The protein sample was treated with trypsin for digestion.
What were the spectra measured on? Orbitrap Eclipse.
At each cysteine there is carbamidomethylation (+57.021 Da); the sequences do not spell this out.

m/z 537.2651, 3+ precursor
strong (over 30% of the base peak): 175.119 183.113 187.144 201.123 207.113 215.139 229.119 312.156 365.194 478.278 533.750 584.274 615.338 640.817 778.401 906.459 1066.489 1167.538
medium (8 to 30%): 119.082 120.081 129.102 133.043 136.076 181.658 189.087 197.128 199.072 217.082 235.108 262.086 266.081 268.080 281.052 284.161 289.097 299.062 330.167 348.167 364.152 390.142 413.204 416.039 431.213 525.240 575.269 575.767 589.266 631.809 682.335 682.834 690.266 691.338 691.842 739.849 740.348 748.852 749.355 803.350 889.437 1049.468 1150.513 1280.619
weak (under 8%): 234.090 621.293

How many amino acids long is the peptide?
12 residues.

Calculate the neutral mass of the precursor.
The m/z less the proton mass (1.00728), all multiplied by 3, is 1608.773 Da.

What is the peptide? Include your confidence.
1. IDTLTCQYHLW[Trp->Kynurenin]R | good

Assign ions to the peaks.
133.04 imm(C(cam)); 136.08 imm(Y); 175.12 y1; 187.14 internal TL-CO; 189.09 internal DT-CO; 197.13 internal TL-H2O; 199.07 internal DT-H2O; 201.12 a2; 215.14 internal TL; 217.08 internal DT; 229.12 b2; 234.09 internal TC-CO; 262.09 internal TC; 289.10 internal CQ; 312.16 b3-H2O; 330.17 b3; 348.17 y2-NH3; 365.19 y2; 390.14 internal TCQ; 431.21 internal DTLT; 478.28 y3; 525.24 y7-NH3²⁺; 533.75 y7²⁺; 575.27 y8-H2O²⁺; 575.77 y8-H2O²⁺ 13C; 584.27 y8²⁺; 615.34 y4; 631.81 y9-H2O²⁺; 640.82 y9²⁺; 682.34 y10-H2O²⁺; 682.83 y10-H2O²⁺ 13C; 691.34 y10²⁺; 691.84 y10²⁺ 13C; 739.85 y11-H2O²⁺; 740.35 y11-H2O²⁺ 13C; 748.85 y11²⁺; 749.36 y11²⁺ 13C; 778.40 y5; 889.44 y6-NH3; 906.46 y6; 1049.47 y7-NH3; 1066.49 y7; 1150.51 y8-NH3; 1167.54 y8; 1280.62 y9

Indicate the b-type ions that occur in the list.
b2 and b3.

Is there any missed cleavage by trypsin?
The peptide contains none.